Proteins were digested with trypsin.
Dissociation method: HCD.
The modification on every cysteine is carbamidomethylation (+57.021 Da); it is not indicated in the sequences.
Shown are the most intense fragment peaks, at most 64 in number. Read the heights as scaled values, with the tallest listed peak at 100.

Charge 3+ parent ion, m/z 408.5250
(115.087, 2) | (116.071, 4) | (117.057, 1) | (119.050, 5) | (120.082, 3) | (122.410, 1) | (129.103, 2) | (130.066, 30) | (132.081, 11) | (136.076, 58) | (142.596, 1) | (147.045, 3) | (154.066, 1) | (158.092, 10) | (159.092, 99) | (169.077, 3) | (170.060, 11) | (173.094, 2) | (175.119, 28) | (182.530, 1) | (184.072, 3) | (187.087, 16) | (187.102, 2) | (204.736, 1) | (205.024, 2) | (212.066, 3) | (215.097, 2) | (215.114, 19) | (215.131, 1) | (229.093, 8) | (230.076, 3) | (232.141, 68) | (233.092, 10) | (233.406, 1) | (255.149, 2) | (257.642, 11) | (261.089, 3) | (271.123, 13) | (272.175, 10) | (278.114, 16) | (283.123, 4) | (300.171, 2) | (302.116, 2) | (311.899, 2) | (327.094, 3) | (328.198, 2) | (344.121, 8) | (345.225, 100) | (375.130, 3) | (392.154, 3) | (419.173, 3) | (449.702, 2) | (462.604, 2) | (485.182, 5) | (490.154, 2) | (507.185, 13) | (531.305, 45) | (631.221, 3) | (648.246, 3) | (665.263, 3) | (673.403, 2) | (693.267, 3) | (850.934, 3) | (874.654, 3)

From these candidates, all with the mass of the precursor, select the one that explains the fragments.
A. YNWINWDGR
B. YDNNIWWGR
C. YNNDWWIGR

Choose C, YNNDWWIGR.

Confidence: confident, 99%
Peak labels:
Y immonium: 136.076
y1-NH3: 158.092
W immonium: 159.092
y1: 175.119
y2-NH3: 215.114
internal NN: 229.093
internal ND: 230.076
y2: 232.141
y4-NH3(2+): 257.642
b2-NH3: 261.089
internal WI-CO: 272.175
b2: 278.114
internal WI: 300.171
internal DW: 302.116
y3-NH3: 328.198
internal NND: 344.121
y3: 345.225
b3-NH3: 375.130
b3: 392.154
b4-NH3: 490.154
b4: 507.185
y4: 531.305
b5: 693.267